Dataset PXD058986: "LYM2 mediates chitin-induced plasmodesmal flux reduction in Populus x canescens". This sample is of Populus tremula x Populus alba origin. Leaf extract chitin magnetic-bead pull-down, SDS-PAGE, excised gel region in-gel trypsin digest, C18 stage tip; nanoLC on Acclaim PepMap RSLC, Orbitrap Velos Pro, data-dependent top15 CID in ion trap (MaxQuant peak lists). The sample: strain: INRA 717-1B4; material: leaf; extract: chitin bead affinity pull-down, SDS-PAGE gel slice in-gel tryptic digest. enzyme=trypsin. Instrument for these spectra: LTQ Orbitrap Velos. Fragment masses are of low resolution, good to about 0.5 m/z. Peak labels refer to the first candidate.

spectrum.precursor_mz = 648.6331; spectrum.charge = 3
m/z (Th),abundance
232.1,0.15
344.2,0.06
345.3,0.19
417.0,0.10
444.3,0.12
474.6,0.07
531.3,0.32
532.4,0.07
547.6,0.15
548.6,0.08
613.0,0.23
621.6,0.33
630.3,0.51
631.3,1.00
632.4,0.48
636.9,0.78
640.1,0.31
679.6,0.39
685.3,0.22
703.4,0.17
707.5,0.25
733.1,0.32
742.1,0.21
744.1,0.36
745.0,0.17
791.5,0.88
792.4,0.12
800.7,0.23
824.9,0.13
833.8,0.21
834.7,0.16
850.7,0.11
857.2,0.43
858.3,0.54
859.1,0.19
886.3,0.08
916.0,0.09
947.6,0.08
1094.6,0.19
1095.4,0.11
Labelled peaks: y2 (232.1), y3 (345.3), y4 (444.3), y5 (531.3), y6 (632.4), y7 (703.4), b10 (1094.6), b10^2 (547.6), b11^2 (621.6), b13^2 (707.5), b15^2 (800.7), b16^2 (857.2), y9-H2O (947.6), b14-H2O^2 (742.1), b15-H2O^2 (791.5), y5 13C (532.4), b10 13C (1095.4)
Peptide candidates:
1) C[Carbamidomethyl]VGSAEDM[Oxidation]IDFATSVLGR 0.90
Mods: carbamidomethylation on C1 and oxidation on M8; Precursor mass error: +0.5 ppm; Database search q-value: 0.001; Measured neutral mass: 1942.877 Da; Residues the ladder does not order: C1-D10, G17-R18